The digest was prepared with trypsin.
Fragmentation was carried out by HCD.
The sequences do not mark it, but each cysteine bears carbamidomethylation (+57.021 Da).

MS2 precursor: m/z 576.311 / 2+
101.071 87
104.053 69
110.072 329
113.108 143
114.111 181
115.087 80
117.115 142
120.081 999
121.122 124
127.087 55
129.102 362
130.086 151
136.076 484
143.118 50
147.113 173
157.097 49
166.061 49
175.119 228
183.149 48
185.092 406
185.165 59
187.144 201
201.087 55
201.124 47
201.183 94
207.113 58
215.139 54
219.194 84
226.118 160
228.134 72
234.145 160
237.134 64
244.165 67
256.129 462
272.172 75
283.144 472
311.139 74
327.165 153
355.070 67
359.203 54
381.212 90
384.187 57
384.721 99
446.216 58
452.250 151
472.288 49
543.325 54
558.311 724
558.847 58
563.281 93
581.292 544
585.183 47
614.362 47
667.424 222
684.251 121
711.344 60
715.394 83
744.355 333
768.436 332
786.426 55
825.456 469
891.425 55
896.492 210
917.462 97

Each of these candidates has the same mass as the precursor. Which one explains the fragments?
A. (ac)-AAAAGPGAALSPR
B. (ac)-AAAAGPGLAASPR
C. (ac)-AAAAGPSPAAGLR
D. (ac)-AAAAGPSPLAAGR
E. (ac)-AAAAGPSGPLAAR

(ac)-AAAAGPGAALSPR, candidate A. Ion matches (b and y): 14 for A, 12 for B, 9 for C, 9 for D and 9 for E.

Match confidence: near certain
Fragment annotation: 157.097 [a2] | 175.119 [y1] | 185.092 [b2] | 226.118 [int. AGP] | 228.134 [a3] | 256.129 [b3] | 272.172 [y2] | 327.165 [b4] | 359.203 [y3] | 384.187 [b5] | 384.721 [y8(2+)] | 472.288 [y4] | 543.325 [y5] | 614.362 [y6] | 768.436 [y8] | 825.456 [y9] | 896.492 [y10]